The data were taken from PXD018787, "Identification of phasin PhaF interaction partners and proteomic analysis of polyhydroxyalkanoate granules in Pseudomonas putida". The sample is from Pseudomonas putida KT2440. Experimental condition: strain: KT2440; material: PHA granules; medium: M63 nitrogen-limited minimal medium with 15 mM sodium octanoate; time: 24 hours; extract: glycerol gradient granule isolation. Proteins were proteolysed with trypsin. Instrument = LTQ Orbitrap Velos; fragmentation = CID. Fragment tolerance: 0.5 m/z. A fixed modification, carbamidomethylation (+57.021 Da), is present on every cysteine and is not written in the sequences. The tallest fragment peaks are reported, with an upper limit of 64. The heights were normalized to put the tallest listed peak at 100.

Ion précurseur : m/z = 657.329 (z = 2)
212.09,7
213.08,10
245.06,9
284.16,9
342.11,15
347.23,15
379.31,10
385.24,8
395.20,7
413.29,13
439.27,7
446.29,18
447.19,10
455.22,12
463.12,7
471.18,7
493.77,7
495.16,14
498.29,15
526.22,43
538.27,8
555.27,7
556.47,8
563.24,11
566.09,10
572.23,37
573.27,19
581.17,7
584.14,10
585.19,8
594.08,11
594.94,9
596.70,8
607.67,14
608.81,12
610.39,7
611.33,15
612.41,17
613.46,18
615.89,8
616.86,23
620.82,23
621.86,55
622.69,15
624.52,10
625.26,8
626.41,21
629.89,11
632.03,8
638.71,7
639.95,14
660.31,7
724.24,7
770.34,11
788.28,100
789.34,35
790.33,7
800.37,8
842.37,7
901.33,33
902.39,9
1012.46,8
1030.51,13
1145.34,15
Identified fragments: y3 (347.23); y5 (572.23); y7 (788.28); y8 (901.33); y9 (1030.51); y10 (1145.34); y11^2+ (621.86); b3 (284.16); b4 (413.29); b5 (526.22); y5-17 (555.27); y7-18 (770.34); y9-18 (1012.46); b4-18 (395.20); b7-18 (724.24); a4 (385.24); a5 (498.29); y7 isotope (789.34); y8 isotope (902.39)
Peptide: APDELESPQSIK - 99%
PTMs: none
Formula: C56H92N14O22
Theoretical neutral mass: 1312.6511 Da
Explained intensity: 47%
Protein's organism: Pseudomonas putida
Residues whose order the peaks leave open: E6-S7, P8-Q9, S10-K12